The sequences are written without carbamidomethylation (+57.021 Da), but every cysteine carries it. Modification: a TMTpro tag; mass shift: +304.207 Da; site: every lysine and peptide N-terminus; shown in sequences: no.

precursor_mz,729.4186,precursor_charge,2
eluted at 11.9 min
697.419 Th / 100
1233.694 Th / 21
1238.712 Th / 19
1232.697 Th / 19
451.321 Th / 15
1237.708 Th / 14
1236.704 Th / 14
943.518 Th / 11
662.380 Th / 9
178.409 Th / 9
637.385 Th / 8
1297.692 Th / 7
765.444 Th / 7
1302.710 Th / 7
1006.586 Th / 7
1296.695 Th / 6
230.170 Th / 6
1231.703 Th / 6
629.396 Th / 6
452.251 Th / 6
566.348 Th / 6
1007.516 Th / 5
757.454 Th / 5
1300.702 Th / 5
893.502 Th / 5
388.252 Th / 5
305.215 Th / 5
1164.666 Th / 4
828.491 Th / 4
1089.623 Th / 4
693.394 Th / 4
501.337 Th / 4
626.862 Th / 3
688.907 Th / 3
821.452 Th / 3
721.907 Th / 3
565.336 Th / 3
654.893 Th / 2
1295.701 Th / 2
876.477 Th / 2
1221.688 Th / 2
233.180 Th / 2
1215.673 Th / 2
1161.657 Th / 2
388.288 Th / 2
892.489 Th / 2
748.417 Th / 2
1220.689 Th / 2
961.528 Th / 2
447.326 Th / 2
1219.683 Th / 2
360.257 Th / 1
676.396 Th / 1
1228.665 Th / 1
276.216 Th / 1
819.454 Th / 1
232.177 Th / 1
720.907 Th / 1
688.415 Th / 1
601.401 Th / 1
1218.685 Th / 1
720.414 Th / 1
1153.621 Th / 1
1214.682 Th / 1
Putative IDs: {"M(ox)LQQADK": "confident"}
Calculated monoisotopic mass: 1456.8205 Da
Share of listed intensity explained: 51%
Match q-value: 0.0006
Protein's organism: Homo sapiens
Measured neutral mass: 1456.823 Da
Termini: one end was not made by the enzyme
Residues the ladder does not order: none
Interpreted peaks: {"305.215": "whole tag", "451.321": "y1", "452.251": "b1", "501.337": "b2-CH4SO", "565.336": "b2", "566.348": "y2", "629.396": "b3-CH4SO", "637.385": "y3", "693.394": "b3", "697.419": "precursor-CH4SO++", "720.414": "precursor-H2O++", "720.907": "precursor-NH3++", "748.417": "y4-NH3", "757.454": "b4-CH4SO", "765.444": "y4", "821.452": "b4", "828.491": "b5-CH4SO", "876.477": "y5-NH3", "892.489": "b5", "893.502": "y5", "943.518": "b6-CH4SO", "1006.586": "y6", "1007.516": "b6"}

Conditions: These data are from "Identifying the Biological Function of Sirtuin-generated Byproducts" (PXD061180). The sample was taken from Homo sapiens. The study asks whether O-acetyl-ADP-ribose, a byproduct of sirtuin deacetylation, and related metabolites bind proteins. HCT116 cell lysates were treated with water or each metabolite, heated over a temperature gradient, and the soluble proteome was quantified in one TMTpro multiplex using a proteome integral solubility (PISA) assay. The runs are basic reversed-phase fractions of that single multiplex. Experimental condition: strain: HCT116; material: cell lysate; extract: soluble fraction after 48-58 °C heat gradient; multiplexed treatments: water control, O-acetyl-ADP-ribose, ADP-ribose, nicotinamide, NAD, AMP (1 mM each). The protease used was trypsin. Mass spectrometer Orbitrap Fusion Lumos, fragmentation HCD.